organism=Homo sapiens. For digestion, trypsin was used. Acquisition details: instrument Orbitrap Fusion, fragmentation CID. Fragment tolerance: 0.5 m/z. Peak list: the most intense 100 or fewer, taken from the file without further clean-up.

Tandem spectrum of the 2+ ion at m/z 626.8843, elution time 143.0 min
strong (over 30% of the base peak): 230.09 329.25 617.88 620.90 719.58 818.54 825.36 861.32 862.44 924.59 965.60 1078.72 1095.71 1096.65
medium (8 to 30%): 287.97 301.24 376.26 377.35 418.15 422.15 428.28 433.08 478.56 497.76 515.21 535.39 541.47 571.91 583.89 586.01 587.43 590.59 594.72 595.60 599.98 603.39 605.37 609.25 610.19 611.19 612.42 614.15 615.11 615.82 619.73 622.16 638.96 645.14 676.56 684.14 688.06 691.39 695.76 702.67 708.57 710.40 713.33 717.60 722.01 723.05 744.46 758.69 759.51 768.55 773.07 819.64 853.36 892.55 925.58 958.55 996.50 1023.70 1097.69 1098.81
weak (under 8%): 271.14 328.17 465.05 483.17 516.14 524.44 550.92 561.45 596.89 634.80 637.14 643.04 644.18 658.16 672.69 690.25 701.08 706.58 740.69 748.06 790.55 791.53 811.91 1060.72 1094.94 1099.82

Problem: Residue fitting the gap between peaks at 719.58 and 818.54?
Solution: The peaks are 98.96 apart, matching valine (V) with residue mass 99.07.

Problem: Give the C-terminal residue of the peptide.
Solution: It is arginine (R).

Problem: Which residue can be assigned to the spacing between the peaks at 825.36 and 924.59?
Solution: The difference is 99.23, which corresponds to valine (V), residue mass 99.07.

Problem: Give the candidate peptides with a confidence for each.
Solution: (+229.16)-VVSGFVFLR
Assignment confidence: firm

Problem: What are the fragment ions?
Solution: {"271.14": "y(2)-NH3", "301.24": "a(1)", "329.25": "b(1)", "428.28": "b(2)", "617.88": "prec-H2O²⁺", "719.58": "b(5)", "790.55": "a(6)", "818.54": "b(6)", "819.64": "b(6) M+1", "825.36": "y(7)", "924.59": "y(8)", "925.58": "y(8) M+1", "965.60": "b(7)", "1060.72": "b(8)-H2O", "1078.72": "b(8)"}

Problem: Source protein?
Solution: Ras GTPase-activating protein 1 (RASA1, P20936), residues 895 to 903.

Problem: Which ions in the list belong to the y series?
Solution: y7 and y8.